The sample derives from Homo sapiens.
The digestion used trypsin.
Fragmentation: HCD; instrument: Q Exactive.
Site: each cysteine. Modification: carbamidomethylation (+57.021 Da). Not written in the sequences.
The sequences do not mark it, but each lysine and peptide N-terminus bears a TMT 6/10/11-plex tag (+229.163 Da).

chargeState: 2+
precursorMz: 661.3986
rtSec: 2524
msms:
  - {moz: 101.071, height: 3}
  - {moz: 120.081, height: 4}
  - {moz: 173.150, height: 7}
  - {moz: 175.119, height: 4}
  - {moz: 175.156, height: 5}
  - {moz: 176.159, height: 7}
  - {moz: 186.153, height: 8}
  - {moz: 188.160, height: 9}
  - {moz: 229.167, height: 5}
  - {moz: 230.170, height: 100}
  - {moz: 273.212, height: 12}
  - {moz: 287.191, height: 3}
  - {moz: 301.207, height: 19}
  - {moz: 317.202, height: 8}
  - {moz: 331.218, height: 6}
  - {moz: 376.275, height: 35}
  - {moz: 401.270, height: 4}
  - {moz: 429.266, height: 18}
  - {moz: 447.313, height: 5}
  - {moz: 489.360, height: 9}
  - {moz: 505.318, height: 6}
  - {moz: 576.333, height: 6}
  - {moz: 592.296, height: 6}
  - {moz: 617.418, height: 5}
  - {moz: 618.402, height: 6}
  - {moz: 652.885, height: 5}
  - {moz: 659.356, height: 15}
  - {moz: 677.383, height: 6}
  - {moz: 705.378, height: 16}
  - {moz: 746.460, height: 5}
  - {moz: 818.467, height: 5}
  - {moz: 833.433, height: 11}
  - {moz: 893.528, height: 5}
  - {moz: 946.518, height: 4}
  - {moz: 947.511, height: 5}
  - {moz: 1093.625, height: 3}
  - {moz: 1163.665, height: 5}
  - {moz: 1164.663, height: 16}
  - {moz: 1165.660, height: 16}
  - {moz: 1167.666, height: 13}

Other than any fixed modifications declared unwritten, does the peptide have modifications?
No reportable modification.

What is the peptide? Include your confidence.
AQFEQLK
Probability: 0.99
Lower-ranked matches: none close

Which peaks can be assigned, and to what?
- immonium Q, 101.07
- immonium F, 120.08
- cleaved tag, 230.17
- a1, 273.21
- b1, 301.21
- y1, 376.28
- a2, 401.27
- b2, 429.27
- y2, 489.36
- b3, 576.33
- y3, 617.42
- p-NH3 2+, 652.89
- a4, 677.38
- b4, 705.38
- y4, 746.46
- b5, 833.43
- y5, 893.53
- b6, 946.52